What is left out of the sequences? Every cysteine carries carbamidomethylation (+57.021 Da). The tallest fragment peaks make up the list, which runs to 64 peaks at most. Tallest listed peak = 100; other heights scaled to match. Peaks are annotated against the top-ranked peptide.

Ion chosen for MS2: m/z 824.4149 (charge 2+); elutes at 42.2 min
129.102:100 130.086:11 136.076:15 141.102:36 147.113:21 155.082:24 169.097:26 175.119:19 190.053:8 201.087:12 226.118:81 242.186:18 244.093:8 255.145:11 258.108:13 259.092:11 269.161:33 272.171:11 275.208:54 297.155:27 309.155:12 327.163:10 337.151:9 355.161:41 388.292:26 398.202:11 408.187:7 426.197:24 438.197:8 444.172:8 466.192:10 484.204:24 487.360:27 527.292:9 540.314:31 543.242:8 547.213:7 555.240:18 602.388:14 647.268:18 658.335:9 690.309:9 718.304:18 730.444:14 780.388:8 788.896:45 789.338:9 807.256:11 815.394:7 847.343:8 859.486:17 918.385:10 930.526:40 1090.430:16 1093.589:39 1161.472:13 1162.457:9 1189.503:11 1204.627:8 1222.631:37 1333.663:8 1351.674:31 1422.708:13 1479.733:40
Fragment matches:
mz,ion
147.113,y1
275.208,y2
388.292,y3
487.360,y4
602.388,y5
730.444,y6
859.486,y7
930.526,y8
1093.589,y9
1222.631,y10
1351.674,y11
1422.708,y12
1479.733,y13
788.896,y14++
169.097,b2
226.118,b3
297.155,b4
426.197,b5
555.240,b6
718.304,b7
789.338,b8
918.385,b9
1161.472,b11
129.102,y1-H2O
130.086,y1-NH3
1204.627,y10-H2O
1333.663,y11-H2O
780.388,y14-NH3++
408.187,b5-H2O
141.102,a2
269.161,a4
398.202,a5
690.309,a7
155.082,int(PG)
201.087,int(AE)
242.186,int(LK)
244.093,int(QD)
258.108,int(Q(deam)Q)
259.092,int(EE)
355.161,int(PGAE)
444.172,int(AQ(deam)QD)
484.204,int(PGAEE)
647.268,int(PGAEEY)
136.076,Y immonium
Assignment: APGAEEYAQ(deam)QDVLKK
Assignment confidence: near certain, 98%
Modifications: deamidation on Q9
Calculated mass: 1646.8152 Da
Precursor mass error: +0.0 ppm
Cleavages seen: 14 of 14
Source protein: 2',3'-cyclic-nucleotide 3'-phosphodiesterase (CNP, P09543)
Protein positions: 262-276
Species: Homo sapiens
Observed mass: 1646.815 Da

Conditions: Source species: Homo sapiens. The sample: clinical group: histologically normal; time: adult; material: frontal cortex; extract: basic reversed-phase peptide fractionation; method: basic reversed-phase fractionation, LTQ Orbitrap Elite; fraction: 09. Peptides were produced with trypsin as the protease. The experiment used HCD for fragmentation.